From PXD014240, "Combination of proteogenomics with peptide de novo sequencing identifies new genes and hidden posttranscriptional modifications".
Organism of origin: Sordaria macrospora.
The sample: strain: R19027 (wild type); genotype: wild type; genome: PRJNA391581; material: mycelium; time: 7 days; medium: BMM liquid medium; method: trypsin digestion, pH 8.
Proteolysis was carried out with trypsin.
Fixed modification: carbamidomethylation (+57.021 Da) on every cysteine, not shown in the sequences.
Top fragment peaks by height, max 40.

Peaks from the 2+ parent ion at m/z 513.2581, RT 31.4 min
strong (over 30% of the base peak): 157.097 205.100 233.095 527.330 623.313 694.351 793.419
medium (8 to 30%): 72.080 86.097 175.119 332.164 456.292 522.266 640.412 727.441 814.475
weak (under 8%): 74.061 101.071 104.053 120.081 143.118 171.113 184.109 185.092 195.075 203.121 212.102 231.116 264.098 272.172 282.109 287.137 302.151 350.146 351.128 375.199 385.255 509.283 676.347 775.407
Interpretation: TMVATFAER, probability 0.99
PTMs: none; Chemical formula: C44H72N12O14S; Calculated monoisotopic mass: 1024.5012 Da; Precursor mass error: +0.5 ppm; Matched intensity: 66%; Cleavages seen: 6 of 8; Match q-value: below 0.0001; Protein: Porphobilinogen deaminase (SMACR_07975, A0A8S8ZMP3); Residues: 237-245; Measured neutral mass: 1024.502 Da; Stretches of unproven order: T1-M2, A7-E8
Annotated peaks: 175.119: y1 +R, 375.199: y3 +AE, 522.266: y4 +F, 623.313: y5 +T, 694.351: y6 +A, 793.419: y7 +V, 233.095: b2 +TM, 332.164: b3 +V, 287.137: y2-17, 676.347: y6-18, 775.407: y7-18, 74.061: a1, 205.100: a2, 143.118: int(VA-28), 171.113: int(VA), 203.121: int(MV-28), 231.116: int(MV), 302.151: int(MVA), 72.080: imm(V), 104.053: imm(M), 120.081: imm(F)
Further peaks fit a co-eluting peptide: NPSSIAALPR (2+, m/z 513.29): 212.102: b2, 272.172: y2, 385.255: y3, 456.292: y4, 527.330: y5, 640.412: y6, 727.441: y7, 814.475: y8